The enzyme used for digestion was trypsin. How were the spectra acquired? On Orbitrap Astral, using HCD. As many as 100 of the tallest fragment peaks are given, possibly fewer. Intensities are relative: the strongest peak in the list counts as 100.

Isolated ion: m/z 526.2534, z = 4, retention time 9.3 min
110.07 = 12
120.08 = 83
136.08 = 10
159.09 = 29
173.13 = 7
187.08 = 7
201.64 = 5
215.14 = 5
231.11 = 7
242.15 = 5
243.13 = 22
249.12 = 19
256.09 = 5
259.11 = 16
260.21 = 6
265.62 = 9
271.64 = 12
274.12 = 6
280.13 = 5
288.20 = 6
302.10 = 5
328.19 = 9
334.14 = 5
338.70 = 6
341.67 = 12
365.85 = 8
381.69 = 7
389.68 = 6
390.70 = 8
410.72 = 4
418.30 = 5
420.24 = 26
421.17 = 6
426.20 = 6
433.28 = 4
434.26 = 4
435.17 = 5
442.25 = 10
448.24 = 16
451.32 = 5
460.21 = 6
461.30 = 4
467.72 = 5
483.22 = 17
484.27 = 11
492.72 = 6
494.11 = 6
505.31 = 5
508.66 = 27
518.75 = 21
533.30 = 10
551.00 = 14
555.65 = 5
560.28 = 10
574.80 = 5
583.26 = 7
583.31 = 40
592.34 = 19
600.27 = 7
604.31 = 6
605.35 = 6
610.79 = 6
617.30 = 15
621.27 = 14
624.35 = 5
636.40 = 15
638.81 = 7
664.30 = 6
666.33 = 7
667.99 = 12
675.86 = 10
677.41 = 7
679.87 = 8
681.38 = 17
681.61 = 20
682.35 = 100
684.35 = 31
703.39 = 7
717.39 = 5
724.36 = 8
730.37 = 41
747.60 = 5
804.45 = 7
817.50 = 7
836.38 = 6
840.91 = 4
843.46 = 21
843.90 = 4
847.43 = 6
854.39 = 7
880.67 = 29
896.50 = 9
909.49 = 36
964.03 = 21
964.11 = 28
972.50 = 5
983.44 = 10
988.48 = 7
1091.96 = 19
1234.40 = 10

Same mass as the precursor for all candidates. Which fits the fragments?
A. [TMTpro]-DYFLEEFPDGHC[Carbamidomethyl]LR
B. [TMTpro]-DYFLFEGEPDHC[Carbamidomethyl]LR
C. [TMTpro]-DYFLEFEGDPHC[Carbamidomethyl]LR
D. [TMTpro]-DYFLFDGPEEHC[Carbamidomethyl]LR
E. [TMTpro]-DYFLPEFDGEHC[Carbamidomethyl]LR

The answer is C, [TMTpro]-DYFLEFEGDPHC[Carbamidomethyl]LR. b and y ions matched: 8 for A, 7 for B, 11 for C, 6 for D and 6 for E.

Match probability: 99%
Ion assignments: 110.07: H immonium; 120.08: F immonium; 136.08: Y immonium; 288.20: y2; 302.10: EGD internal; 334.14: FEG internal; 341.67: y5 2+; 420.24: b1; 448.24: y3; 483.22: y8-H2O 2+; 583.31: b2; 621.27: y10-H2O 2+; 682.35: y5; 730.37: b3; 836.38: y7-H2O; 843.46: b4; 854.39: y7; 972.50: b5; 983.44: y8